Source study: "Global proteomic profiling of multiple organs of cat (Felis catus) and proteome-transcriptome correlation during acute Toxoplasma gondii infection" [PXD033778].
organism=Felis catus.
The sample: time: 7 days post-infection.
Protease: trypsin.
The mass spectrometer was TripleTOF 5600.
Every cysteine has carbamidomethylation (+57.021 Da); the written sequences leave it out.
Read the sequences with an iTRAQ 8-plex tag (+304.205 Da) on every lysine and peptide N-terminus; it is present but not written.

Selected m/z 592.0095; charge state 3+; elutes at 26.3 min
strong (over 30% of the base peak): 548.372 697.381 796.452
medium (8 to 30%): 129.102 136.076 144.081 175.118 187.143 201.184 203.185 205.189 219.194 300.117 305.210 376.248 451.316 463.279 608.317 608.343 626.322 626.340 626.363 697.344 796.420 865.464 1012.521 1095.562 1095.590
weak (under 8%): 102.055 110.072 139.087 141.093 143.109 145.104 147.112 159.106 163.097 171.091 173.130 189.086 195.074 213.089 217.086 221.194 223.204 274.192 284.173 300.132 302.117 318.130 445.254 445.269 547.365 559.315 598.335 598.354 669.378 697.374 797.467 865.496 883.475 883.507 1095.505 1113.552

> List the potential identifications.
ASYAVSETIPK, 99%

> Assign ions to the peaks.
102.06 Imm-E, 136.08 Imm-Y, 300.12 int(SET-H2O), 305.21 tag ion, 318.13 int(SET), 376.25 b1, 445.27 b2-H2O, 451.32 y1, 463.28 b2, 548.37 y2, 598.35 a3, 608.34 b3-H2O, 626.34 b3, 697.38 b4, 796.45 b5, 865.46 b6-H2O, 883.48 b6, 1012.52 b7, 1095.56 b8-H2O, 1113.55 b8